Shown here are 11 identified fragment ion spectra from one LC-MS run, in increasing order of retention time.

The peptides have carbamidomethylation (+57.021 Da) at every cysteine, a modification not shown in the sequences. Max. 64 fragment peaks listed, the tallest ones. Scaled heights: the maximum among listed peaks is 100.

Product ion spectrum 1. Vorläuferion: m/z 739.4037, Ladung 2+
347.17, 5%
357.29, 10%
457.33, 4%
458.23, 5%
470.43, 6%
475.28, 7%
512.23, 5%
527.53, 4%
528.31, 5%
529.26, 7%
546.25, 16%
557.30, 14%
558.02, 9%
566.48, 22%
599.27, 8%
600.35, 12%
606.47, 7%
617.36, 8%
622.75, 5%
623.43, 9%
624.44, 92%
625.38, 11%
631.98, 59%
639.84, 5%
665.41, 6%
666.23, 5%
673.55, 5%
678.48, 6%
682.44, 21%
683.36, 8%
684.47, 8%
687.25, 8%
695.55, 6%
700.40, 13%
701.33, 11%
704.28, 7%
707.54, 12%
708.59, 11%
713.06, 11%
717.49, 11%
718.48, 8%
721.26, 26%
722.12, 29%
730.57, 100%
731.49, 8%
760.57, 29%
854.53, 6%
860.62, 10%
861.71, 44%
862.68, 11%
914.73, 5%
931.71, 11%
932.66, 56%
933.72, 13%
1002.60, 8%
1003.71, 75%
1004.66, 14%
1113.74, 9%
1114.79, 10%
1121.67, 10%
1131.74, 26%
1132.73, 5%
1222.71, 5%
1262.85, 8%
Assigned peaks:
- 357.29: y3 +TTK(+8.01)
- 470.43: y4 +I
- 527.53: y5 +G
- 624.44: y6 +P
- 760.57: y7 +K(+8.01)
- 861.71: y8 +T
- 932.66: y9 +A
- 1003.71: y10 +A
- 1131.74: y11 +Q
- 566.48: y11^2
- 1262.85: y12 +M
- 631.98: y12^2
- 682.44: y13^2 +T
- 347.17: b3 +NTM
- 475.28: b4 +Q
- 546.25: b5 +A
- 617.36: b6 +A
- 854.53: b8 +TK(+8.01)
- 1121.67: b11 +PGI
- 1222.71: b12 +T
- 606.47: y6-H2O
- 914.73: y9-H2O
- 1113.74: y11-H2O
- 673.55: y13-H2O^2
- 457.33: b4-H2O
- 458.23: b4-NH3
- 528.31: b5-H2O
- 529.26: b5-NH3
- 599.27: b6-H2O
- 600.35: b6-NH3
- 700.40: b7-H2O
- 730.57: p-H2O^2
- 625.38: y6 iso1
- 862.68: y8 iso1
- 933.72: y9 iso1
- 1004.66: y10 iso1
- 1132.73: y11 iso1
Leading candidate: NTMQAATK(+8.01)PGITTK(+8.01) (0.99)

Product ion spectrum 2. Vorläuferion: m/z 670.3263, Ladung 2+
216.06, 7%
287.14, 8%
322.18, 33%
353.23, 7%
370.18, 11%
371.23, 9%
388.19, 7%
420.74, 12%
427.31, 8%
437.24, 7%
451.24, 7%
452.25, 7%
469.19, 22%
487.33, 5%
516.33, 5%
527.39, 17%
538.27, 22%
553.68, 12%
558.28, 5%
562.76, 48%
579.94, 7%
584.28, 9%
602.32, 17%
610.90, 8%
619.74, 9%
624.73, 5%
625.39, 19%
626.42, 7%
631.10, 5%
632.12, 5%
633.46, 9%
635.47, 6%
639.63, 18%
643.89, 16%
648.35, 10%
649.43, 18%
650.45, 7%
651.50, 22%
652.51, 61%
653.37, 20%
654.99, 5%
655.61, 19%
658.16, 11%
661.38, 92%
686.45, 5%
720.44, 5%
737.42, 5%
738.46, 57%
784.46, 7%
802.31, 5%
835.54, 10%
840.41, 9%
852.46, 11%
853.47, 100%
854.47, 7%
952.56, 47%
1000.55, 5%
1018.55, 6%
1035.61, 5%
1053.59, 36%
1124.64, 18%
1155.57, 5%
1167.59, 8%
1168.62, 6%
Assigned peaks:
- 322.18: y2 +HR(+10.01)
- 437.24: y3 +D
- 538.27: y4 +T
- 651.50: y5 +L
- 738.46: y6 +S
- 853.47: y7 +D
- 427.31: y7^2
- 952.56: y8 +V
- 1053.59: y9 +T
- 527.39: y9^2
- 1124.64: y10 +A
- 562.76: y10^2
- 216.06: b2 +TN
- 287.14: b3 +A
- 388.19: b4 +T
- 487.33: b5 +V
- 602.32: b6 +D
- 802.31: b8 +SL
- 1018.55: b10 +TD
- 1155.57: b11 +H
- 633.46: y5-H2O
- 720.44: y6-H2O
- 835.54: y7-H2O
- 1035.61: y9-H2O
- 610.90: y11-H2O^2
- 370.18: b4-H2O
- 469.19: b5-H2O
- 584.28: b6-H2O
- 784.46: b8-H2O
- 1000.55: b10-H2O
- 661.38: p-H2O^2
- 854.47: y7 iso1
Leading candidate: TNATVDSLTDHR(+10.01) (0.99)

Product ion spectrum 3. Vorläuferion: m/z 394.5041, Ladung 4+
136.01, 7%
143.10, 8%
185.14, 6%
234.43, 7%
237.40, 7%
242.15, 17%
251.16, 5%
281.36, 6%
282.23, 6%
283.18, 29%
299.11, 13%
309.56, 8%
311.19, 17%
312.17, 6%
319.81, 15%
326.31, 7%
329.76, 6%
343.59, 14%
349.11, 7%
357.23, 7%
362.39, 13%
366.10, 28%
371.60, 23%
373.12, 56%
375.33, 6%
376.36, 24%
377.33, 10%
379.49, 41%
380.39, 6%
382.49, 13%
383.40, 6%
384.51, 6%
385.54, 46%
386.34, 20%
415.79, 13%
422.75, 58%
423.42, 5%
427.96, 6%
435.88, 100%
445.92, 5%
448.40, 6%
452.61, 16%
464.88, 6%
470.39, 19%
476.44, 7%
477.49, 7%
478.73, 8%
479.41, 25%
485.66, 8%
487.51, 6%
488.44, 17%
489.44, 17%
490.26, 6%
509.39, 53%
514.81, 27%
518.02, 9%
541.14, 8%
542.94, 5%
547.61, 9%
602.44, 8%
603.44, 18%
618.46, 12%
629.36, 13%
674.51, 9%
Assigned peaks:
- 311.19: y3 +VGK(+8.01)
- 373.12: y7^2
- 422.75: y8^2 +V
- 479.41: y9^2 +I
- 514.81: y10^2 +A
- 448.40: b4
- 618.46: b6 +VA
- 366.10: b7^2 +I
- 415.79: b8^2 +V
Leading candidate: TK(+8.01)PIVAIVGR(+10.01)PNVGK(+8.01) (0.99)

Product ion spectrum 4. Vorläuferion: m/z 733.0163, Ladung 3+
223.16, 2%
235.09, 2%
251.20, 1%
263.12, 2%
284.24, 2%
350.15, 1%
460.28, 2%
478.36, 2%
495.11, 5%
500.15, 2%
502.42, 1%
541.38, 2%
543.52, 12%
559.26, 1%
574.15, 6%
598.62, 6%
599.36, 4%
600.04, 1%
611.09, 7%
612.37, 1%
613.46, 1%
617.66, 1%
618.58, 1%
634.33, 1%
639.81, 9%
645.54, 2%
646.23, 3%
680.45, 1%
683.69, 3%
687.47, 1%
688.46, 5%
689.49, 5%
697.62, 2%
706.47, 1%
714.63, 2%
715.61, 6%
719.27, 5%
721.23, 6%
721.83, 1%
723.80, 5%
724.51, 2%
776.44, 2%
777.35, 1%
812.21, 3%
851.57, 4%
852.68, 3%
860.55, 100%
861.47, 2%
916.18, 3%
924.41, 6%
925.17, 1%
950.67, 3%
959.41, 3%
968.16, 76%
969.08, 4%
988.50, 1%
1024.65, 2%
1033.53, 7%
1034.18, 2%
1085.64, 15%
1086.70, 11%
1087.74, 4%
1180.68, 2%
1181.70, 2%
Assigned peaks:
- 812.21: y13^2
- 860.55: y14^2 +P
- 574.15: y14^3
- 924.41: y15^2 +Q
- 968.16: y16^2 +S
- 1033.53: y17^2 +M
- 478.36: b4
- 646.23: b6 +PA
- 851.57: y14-H2O^2
- 639.81: y16-H2O^3
- 460.28: b4-H2O
- 235.09: a2
Leading candidate: MMSQPADTEEGR(+10.01)IEQYK(+8.01)R(+10.01) (0.90)

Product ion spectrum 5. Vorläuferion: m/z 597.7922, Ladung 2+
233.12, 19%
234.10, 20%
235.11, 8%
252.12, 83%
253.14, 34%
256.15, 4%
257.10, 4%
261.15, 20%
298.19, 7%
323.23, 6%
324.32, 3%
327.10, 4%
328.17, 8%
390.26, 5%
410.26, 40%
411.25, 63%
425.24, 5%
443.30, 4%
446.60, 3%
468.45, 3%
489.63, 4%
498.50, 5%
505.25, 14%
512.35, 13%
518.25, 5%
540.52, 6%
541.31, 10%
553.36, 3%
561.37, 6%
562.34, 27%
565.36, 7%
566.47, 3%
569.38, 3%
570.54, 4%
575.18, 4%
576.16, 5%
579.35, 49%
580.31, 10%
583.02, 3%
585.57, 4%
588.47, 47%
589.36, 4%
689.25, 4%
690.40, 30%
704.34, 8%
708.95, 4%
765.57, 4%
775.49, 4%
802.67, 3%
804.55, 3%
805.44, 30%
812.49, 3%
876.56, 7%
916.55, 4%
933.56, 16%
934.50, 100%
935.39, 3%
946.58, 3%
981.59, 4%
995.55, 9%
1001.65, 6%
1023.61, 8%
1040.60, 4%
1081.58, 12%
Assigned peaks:
- 690.40: y6
- 805.44: y7 +D
- 934.50: y8 +E
- 1081.58: y9 +F
- 541.31: y9^2
- 261.15: b2 +IF
- 390.26: b3 +E
- 505.25: b4 +D
- 1040.60: b9
- 916.55: y8-H2O
- 233.12: a2
- 588.47: p-H2O^2
- 935.39: y8 iso1
Leading candidate: IFEDPSTSYK(+8.01) (0.99)

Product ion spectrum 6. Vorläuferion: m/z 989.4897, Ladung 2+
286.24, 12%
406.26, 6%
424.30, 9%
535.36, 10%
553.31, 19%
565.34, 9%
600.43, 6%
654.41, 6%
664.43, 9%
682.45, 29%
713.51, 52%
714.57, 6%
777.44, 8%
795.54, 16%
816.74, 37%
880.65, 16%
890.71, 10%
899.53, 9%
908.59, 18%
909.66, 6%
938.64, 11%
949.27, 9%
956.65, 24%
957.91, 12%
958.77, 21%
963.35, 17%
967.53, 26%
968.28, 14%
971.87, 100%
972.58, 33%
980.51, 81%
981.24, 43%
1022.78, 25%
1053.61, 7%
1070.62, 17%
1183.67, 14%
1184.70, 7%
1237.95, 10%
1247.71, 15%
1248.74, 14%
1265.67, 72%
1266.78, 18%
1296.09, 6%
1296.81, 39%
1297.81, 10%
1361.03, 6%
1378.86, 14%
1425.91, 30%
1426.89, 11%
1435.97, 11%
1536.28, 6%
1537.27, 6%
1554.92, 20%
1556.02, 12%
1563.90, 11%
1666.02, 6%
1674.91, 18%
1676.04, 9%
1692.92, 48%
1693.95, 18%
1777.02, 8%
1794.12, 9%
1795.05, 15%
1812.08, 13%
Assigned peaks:
- 286.24: y2 +TR(+10.01)
- 600.43: y5 +GQE
- 713.51: y6 +I
- 899.53: y8 +GE
- 956.65: y9 +G
- 1070.62: y10 +N
- 1183.67: y11 +L
- 1296.81: y12 +L
- 1425.91: y13 +E
- 1554.92: y14 +E
- 1812.08: y16 +QE
- 424.30: b3 +R(+10.01)QE
- 553.31: b4 +E
- 682.45: b5 +E
- 795.54: b6 +L
- 908.59: b7 +L
- 1022.78: b8 +N
- 1265.67: b11 +GGE
- 1378.86: b12 +I
- 1435.97: b13 +G
- 1563.90: b14 +Q
- 1692.92: b15 +E
- 1794.12: b16 +T
- 938.64: y9-H2O
- 1053.61: y10-NH3
- 1666.02: y15-H2O
- 1795.05: y16-NH3
- 406.26: b3-H2O
- 535.36: b4-H2O
- 664.43: b5-H2O
- 777.44: b6-H2O
- 890.71: b7-H2O
- 1247.71: b11-H2O
- 1674.91: b15-H2O
- 1777.02: b16-NH3
- 654.41: a5
- 880.65: a7
- 980.51: p-H2O^2
- 714.57: y6 iso1
- 909.66: b7 iso1
- 1184.70: y11 iso1
- 1266.78: b11 iso1
- 1297.81: y12 iso1
- 1426.89: y13 iso1
- 1556.02: y14 iso1
- 1676.04: b15-H2O iso1
- 1693.95: b15 iso1
Leading candidate: R(+10.01)QEEELLNGGEIGQETR(+10.01) (0.99)

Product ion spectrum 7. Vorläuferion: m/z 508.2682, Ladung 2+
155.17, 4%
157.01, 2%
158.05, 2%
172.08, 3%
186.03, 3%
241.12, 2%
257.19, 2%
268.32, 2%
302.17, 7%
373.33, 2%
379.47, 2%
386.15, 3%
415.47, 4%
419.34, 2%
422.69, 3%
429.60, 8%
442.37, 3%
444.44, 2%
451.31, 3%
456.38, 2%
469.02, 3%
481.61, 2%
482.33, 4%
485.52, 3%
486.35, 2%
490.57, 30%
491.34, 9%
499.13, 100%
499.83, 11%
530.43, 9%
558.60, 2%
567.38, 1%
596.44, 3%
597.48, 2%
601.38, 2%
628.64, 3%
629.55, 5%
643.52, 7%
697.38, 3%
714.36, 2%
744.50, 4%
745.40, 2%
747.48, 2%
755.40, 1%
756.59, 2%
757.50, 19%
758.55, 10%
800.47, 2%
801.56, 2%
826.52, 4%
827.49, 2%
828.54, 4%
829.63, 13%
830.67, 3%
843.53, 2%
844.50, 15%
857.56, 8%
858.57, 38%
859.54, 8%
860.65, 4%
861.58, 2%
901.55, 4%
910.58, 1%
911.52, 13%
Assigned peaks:
- 302.17: y2 +FK(+8.01)
- 415.47: y3 +L
- 530.43: y4 +D
- 643.52: y5 +L
- 757.50: y6 +N
- 379.47: y6^2
- 844.50: y7 +S
- 901.55: y8 +G
- 451.31: y8^2
- 172.08: b2 +NG
- 714.36: b7
- 826.52: y7-H2O
- 697.38: b7-NH3
- 843.53: b8-H2O
- 499.13: p-H2O^2
- 758.55: y6 iso1
Leading candidate: NGSNLDLFK(+8.01) (0.99)

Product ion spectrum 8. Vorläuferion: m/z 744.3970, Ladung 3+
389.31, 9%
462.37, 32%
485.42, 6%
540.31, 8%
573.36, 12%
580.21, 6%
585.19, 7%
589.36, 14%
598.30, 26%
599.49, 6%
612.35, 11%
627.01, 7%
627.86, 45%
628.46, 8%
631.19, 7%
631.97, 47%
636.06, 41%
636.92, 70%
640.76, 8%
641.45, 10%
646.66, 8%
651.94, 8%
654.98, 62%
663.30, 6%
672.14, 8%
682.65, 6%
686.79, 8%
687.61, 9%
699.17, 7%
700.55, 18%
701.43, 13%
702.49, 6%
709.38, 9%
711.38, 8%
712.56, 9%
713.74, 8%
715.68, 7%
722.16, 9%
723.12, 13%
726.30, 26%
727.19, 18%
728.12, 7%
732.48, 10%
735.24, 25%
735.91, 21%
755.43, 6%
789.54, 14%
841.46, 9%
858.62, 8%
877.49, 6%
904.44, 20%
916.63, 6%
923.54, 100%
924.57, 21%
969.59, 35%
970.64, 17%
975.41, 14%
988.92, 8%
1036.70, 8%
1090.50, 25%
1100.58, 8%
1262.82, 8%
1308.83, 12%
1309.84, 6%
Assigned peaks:
- 540.31: y5
- 641.45: y6 +T
- 755.43: y7 +N
- 923.54: y9 +PA
- 462.37: y9^2
- 1036.70: y10 +I
- 1262.82: y12 +PE
- 631.97: y12^2
- 841.46: b7
- 969.59: b8 +Q
- 485.42: b8^2
- 598.30: b10^2 +PE
- 1308.83: b11 +I
- 654.98: b11^2
- 988.92: b18^2
- 589.36: b10-H2O^2
- 924.57: y9 iso1
- 970.64: b8 iso1
- 1309.84: b11 iso1
Leading candidate: TNHIVLYQPEIPANTGNIAR(+10.01) (0.90)

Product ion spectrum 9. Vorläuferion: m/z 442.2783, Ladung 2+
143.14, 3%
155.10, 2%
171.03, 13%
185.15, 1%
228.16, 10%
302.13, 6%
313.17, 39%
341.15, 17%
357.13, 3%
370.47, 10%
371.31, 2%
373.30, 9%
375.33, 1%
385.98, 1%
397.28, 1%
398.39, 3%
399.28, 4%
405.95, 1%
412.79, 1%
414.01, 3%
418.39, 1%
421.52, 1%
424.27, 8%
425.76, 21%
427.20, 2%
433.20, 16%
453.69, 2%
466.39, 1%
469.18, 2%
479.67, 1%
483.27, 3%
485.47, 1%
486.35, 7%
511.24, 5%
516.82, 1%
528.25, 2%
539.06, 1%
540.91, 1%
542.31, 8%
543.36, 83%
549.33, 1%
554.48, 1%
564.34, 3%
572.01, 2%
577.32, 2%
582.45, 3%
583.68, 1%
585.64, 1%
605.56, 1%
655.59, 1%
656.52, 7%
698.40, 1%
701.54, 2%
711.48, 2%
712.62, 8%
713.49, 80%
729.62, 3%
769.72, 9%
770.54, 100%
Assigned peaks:
- 302.13: y2 +FK(+8.01)
- 373.30: y3 +A
- 486.35: y4 +L
- 543.36: y5 +G
- 656.52: y6 +I
- 713.49: y7 +G
- 770.54: y8 +G
- 171.03: b2 +IG
- 228.16: b3 +G
- 341.15: b4 +I
- 398.39: b5 +G
- 511.24: b6 +L
- 582.45: b7 +A
- 729.62: b8 +F
- 564.34: b7-H2O
- 711.48: b8-H2O
- 143.14: a2
- 483.27: a6
- 433.20: p-H2O^2
Leading candidate: IGGIGLAFK(+8.01) (0.99)

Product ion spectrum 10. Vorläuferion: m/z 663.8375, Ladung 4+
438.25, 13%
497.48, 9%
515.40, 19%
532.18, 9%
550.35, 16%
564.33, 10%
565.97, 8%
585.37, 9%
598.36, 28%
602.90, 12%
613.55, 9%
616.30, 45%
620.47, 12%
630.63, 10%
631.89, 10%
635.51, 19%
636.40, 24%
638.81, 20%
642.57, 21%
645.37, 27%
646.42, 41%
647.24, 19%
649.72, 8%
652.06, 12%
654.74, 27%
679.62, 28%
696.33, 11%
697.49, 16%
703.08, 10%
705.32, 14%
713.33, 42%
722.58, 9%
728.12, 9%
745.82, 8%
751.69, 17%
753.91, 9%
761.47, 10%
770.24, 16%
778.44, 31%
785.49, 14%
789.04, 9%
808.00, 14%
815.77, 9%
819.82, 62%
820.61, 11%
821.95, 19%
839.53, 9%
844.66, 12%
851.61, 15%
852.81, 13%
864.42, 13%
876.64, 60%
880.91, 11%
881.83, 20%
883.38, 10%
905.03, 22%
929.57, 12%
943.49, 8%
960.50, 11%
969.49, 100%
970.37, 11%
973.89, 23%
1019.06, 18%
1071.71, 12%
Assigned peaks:
- 515.40: y4
- 616.30: y5 +T
- 844.66: y7 +EV
- 819.82: b14^2
- 876.64: b15^2 +I
- 905.03: b16^2 +G
- 969.49: b17^2 +E
- 1019.06: b18^2 +V
- 636.40: b5 or y12^2
Leading candidate: FLDLFDK(+8.01)HELDSAVIGEVTDTNR(+10.01) (0.99)

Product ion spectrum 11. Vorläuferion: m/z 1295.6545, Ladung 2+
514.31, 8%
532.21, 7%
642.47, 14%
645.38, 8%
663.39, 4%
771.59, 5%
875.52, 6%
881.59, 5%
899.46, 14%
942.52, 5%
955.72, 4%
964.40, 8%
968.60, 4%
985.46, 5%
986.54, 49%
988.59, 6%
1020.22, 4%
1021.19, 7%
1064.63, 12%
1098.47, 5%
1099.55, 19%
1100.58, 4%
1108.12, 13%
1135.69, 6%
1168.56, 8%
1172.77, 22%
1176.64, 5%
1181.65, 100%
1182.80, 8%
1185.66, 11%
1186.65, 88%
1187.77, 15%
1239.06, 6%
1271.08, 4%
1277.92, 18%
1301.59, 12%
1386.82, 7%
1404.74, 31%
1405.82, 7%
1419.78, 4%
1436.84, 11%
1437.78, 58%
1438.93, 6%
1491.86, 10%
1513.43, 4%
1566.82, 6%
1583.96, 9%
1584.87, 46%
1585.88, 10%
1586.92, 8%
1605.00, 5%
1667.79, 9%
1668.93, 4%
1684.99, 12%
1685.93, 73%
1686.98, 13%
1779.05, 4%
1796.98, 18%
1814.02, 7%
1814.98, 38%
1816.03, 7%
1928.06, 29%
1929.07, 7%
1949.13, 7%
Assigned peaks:
- 514.31: y4
- 642.47: y5 +Q
- 771.59: y6 +E
- 899.46: y7 +Q
- 986.54: y8 +S
- 1099.55: y9 +L
- 1186.65: y10 +S
- 1301.59: y11 +D
- 1437.78: y12 +K(+8.01)
- 1584.87: y13 +F
- 1685.93: y14 +T
- 1814.98: y15 +E
- 1928.06: y16 +L
- 964.40: y16^2
- 1021.19: y17^2 +I
- 1064.63: y18^2 +S
- 1108.12: y19^2 +S
- 1181.65: y20^2 +F
- 663.39: b6
- 1404.74: b12
- 1491.86: b13 +S
- 1605.00: b14 +L
- 1949.13: b17 +SQE
- 881.59: y7-H2O
- 968.60: y8-H2O
- 1168.56: y10-H2O
- 1419.78: y12-H2O
- 1566.82: y13-H2O
- 1796.98: y15-H2O
- 955.72: y16-H2O^2
- 1172.77: y20-H2O^2
- 532.21: b5-H2O
- 645.38: b6-H2O
- 988.59: b9-H2O
- 1135.69: b10-H2O
- 1386.82: b12-H2O
- 1100.58: y9 iso1
- 1187.77: y10 iso1
- 1405.82: b12 iso1
- 1438.93: y12 iso1
- 1585.88: y13 iso1
- 1686.98: y14 iso1
- 1816.03: y15 iso1
- 1929.07: y16 iso1
Leading candidate: IDFSSILETFK(+8.01)DSLSQEQEVTR(+10.01) (0.99)

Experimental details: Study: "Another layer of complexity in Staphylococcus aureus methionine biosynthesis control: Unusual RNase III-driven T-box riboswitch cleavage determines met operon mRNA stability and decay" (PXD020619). Source species: Staphylococcus aureus subsp. aureus str. Newman. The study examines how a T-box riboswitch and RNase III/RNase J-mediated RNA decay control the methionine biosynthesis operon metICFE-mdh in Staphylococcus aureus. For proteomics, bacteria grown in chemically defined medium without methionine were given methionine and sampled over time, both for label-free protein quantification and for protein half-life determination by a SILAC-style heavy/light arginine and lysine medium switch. For digestion, trypsin was used. MS/MS fragmentation: CID. The fragment scans are low resolution (about ±0.5 m/z).